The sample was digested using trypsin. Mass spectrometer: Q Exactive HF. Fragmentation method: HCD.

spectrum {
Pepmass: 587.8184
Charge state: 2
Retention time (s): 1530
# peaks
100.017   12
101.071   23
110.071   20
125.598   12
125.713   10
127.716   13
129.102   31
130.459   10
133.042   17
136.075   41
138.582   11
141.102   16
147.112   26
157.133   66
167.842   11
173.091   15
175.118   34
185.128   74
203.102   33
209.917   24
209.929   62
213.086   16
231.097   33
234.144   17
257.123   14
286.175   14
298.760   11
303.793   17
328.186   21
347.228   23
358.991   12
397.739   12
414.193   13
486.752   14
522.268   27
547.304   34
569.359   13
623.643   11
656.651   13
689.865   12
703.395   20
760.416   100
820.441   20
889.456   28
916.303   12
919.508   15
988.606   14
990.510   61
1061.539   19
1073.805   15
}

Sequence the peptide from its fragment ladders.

The precursor has m/z 587.8184 and charge 2+, which gives a neutral mass of 1173.622 Da.

Series: y; read from: C-terminus; start: water plus a proton (19.018):
y1 147.112: +128.094 = K
y2 234.144: +87.032 = S
y3 347.228: +113.084 = L/I
y5 547.304: +200.076 = a gap that could be A + E
y? 703.395: +156.091 = a gap that could be R, or G + V
y? 760.416: +57.021 = G
y? 889.456: +129.040 = E
y? 990.510: +101.054 = T
y? 1061.539: +71.029 = A
Gap from the last y ion to MH+: 113.09 = L/I

b series from the N-terminal end, starting value H+ (1.007):
b2 185.128: +184.121 = a gap that could be A + L/I
b3 286.175: +101.047 = T

Combined: LATEG[156.091 Da][200.076 Da]LSK. These steps give only the mass of each gap. L is written for L/I.

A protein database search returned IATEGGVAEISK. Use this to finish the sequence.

156.091 = GV (calculated 156.090)
200.076 = AE (calculated 200.080)
Peptide mass: 1173.624 Da (calculated).

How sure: firm
Interpreted peaks:
y1: 147.11
y2: 234.14
y3: 347.23
y5: 547.30
y7: 703.40
y8: 760.42
y9: 889.46
y10: 990.51
y11: 1061.54
b2: 185.13
b3: 286.18
y1-H2O: 129.10
y10-H2O^2: 486.75
y11-H2O^2: 522.27
a2: 157.13
internal-AT: 173.09
internal-TE-CO: 203.10
internal-TE-H2O: 213.09
internal-TE: 231.10